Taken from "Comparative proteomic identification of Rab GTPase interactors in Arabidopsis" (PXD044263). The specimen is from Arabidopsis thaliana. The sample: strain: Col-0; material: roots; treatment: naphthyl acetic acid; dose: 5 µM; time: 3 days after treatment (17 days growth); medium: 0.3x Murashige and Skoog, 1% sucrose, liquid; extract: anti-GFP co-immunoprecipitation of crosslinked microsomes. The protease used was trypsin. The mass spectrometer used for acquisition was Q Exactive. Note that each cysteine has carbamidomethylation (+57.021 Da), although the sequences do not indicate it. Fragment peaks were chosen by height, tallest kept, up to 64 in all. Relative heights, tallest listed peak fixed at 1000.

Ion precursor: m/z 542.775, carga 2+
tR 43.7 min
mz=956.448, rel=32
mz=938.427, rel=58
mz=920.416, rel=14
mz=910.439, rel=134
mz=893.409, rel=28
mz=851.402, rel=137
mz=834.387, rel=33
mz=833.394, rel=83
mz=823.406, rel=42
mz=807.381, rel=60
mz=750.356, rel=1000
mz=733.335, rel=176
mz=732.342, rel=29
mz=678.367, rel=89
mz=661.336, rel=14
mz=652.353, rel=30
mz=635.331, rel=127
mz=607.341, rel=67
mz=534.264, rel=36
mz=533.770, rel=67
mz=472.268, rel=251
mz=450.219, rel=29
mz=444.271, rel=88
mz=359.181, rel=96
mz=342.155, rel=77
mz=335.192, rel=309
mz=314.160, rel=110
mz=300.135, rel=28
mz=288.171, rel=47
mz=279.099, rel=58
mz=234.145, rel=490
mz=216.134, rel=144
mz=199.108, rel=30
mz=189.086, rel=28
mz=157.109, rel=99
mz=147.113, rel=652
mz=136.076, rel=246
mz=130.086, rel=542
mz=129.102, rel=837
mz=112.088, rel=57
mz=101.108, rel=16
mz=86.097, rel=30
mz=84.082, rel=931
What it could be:
1) RW[Oxidation]IYDTSK | fair
Measured neutral mass: 1083.535 Da
Identified fragments: 84.082 [imm. K-NH3]; 86.097 [imm. L/I]; 101.108 [imm. K]; 112.088 [imm. R-NH3]; 129.102 [y1-H2O]; 130.086 [y1-NH3]; 136.076 [imm. Y]; 147.113 [y1]; 189.086 [int TS]; 216.134 [y2-H2O]; 234.145 [y2]; 279.099 [int YD]; 335.192 [y3]; 342.155 [b2-NH3]; 359.181 [b2]; 444.271 [a3]; 450.219 [y4]; 472.268 [b3]; 533.770 [prec-H2O²⁺]; 534.264 [prec-NH3²⁺]; 635.331 [b4]; 732.342 [b5-H2O]; 733.335 [b5-NH3]; 750.356 [b5]; 823.406 [a6]; 833.394 [b6-H2O]; 851.402 [b6]